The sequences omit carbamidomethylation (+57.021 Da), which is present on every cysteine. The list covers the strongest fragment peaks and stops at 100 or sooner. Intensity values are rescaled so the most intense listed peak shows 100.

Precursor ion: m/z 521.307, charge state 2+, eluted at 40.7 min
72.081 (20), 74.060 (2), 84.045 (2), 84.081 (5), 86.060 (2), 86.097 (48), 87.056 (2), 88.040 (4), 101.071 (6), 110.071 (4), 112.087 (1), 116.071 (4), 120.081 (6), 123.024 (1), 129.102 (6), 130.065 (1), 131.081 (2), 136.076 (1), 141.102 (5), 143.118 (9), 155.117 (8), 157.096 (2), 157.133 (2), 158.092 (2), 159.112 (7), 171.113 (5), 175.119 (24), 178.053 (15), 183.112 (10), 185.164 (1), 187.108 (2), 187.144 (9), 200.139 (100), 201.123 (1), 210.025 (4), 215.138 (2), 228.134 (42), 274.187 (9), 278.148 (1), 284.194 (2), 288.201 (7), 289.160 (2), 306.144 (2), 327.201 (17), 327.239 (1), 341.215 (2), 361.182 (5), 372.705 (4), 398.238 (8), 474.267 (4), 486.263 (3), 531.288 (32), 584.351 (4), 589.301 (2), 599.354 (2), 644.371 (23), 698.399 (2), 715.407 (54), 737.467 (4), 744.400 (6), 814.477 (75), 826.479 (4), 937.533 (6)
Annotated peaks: 175.119 y1+ +R; 361.182 y3+ +AD; 474.267 y4+ +I; 531.288 y5+ +G; 644.371 y6+ +L; 715.407 y7+ +A; 814.477 y8+ +V; 228.134 b2+ +NI; 327.201 b3+ +V; 398.238 b4+ +A; 158.092 y1-NH3+; 87.056 a1+; 200.139 a2+; 143.118 int(VA-CO); 171.113 int(VA); 284.194 int(IVA); 341.215 int(VALG); 72.081 immonium V; 86.097 immonium L/I; 88.040 immonium D; 112.087 immonium R-NH3
Proposed peptide: NIVALGIADR
Confidence in the match: 99%
Modifications: none
Chemical formula: C45H80N14O14
Calculated monoisotopic mass: 1040.5978 Da
Matched intensity: 74%
Bond coverage: 7 of 9
From protein: Cyclopropane-fatty-acyl-phospholipid synthase (RAM_23005, A0A9R0NYM8)
Position in protein: 243-252
Species: Amycolatopsis mediterranei
Observed mass: 1040.599 Da

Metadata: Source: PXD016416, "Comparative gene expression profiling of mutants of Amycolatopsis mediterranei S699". Origin (species): Amycolatopsis mediterranei S699. Conditions of this sample: material: cells. Cleavage enzyme: trypsin. Acquired on Q Exactive.